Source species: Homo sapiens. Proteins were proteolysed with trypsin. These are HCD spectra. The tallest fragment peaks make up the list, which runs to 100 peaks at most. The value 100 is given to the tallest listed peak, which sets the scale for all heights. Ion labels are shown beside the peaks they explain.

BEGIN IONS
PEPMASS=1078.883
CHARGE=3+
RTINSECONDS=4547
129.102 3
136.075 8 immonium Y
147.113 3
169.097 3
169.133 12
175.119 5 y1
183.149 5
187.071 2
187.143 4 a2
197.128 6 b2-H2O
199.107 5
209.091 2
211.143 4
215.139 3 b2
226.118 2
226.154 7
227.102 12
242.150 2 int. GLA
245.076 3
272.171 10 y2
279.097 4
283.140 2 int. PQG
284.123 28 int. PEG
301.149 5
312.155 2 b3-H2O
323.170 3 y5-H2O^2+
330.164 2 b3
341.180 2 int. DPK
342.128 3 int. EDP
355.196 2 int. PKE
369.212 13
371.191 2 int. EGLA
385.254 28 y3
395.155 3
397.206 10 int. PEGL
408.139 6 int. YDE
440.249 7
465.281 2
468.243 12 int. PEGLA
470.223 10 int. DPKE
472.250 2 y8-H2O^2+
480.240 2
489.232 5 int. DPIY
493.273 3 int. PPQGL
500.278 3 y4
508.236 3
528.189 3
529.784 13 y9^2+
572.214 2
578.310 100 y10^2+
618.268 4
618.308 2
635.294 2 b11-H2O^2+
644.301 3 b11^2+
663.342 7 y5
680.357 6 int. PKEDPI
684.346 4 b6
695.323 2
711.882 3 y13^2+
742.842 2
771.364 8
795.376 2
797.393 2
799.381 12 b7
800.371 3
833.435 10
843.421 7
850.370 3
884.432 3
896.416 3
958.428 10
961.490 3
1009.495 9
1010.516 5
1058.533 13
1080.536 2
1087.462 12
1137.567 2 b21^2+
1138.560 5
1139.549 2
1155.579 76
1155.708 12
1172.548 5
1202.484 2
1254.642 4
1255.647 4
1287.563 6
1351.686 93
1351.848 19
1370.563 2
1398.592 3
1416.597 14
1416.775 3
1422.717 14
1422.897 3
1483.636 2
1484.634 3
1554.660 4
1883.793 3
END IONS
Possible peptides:
1) LTDPKEDPIYDEPEGLAPVPPQGLYDLPR - 99%
Theoretical neutral mass: 3233.6132 Da
Intensity explained: 39%
Bonds covered: 14 of 28
Neutral mass: 3233.627 Da